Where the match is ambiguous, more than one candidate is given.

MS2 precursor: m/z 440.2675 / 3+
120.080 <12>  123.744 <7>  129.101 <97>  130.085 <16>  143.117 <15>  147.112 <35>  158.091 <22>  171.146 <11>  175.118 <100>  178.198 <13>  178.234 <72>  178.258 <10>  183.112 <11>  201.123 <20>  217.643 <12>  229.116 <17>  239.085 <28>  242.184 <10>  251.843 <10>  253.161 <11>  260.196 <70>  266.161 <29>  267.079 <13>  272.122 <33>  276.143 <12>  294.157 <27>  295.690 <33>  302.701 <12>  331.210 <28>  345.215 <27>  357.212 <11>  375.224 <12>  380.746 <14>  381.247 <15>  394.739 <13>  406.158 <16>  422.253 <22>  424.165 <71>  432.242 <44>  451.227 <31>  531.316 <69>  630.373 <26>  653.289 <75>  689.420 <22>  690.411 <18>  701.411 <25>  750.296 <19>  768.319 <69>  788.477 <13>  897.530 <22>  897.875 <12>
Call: GVHKPVAVVGDLK
Certainty: 0.99
Mods: none; Matched intensity: 47%
Annotated peaks: 147.112 -> y1 +K, 260.196 -> y2 +L, 375.224 -> y3 +D, 432.242 -> y4 +G, 531.316 -> y5 +V, 266.161 -> y5²⁺, 630.373 -> y6 +V, 701.411 -> y7 +A, 897.530 -> y9 +PV, 294.157 -> b3 +GVH, 422.253 -> b4 +K, 689.420 -> b7 +PVA, 345.215 -> b7²⁺, 788.477 -> b8 +V, 394.739 -> b8²⁺, 130.085 -> y1-NH3, 242.184 -> y2-H2O, 357.212 -> y3-H2O, 276.143 -> b3-H2O, 129.101 -> a2, 201.123 -> internal-DL-CO, 229.116 -> internal-DL, 272.122 -> internal-VGD

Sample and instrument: Species: Pyropia haitanensis. Sample details: material: thalli; treatment: hydrated (control). Protease: trypsin. Peptides were fragmented with HCD and the spectra were recorded on Orbitrap Fusion Lumos.